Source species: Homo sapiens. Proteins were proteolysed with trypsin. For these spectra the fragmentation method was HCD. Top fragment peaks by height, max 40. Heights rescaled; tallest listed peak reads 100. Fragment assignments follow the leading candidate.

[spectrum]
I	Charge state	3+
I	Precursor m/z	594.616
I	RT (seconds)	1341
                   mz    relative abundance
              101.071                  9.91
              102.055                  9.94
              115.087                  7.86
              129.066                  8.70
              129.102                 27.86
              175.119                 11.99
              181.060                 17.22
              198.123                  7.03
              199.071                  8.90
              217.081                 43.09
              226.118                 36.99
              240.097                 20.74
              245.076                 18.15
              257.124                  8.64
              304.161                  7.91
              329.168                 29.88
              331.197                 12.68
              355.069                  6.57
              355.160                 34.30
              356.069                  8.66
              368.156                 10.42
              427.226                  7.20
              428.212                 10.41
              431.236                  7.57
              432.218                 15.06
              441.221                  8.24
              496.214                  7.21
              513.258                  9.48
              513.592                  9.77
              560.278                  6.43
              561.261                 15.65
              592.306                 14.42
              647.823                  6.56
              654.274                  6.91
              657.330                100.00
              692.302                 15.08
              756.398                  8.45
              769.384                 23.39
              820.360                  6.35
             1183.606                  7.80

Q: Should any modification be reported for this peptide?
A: Yes, the following: deamidation on N8.

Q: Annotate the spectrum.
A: imm. Q at 101.071, imm. E at 102.055, y_1 at 175.119, internal PQ-CO at 198.123, a_2 at 217.081, internal PQ at 226.118, b_2 at 245.076, internal QQ at 257.124, y_5^2+ at 329.168, internal EPQ at 355.160, internal PSN(+0.98)K at 428.212, y_3 at 431.236, y_13^3+ at 513.258, y_13^3+ isotope at 513.592, y_4 at 560.278, y_10^2+ at 592.306, y_11-H2O^2+ at 647.823, internal PQEPSN(+0.98) at 654.274, y_5 at 657.330, y_6 at 756.398, y_13^2+ at 769.384, y_10 at 1183.606

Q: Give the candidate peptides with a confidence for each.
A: DEPQEPSN(+0.98)KVPEQQR
Reliability: firm, 99%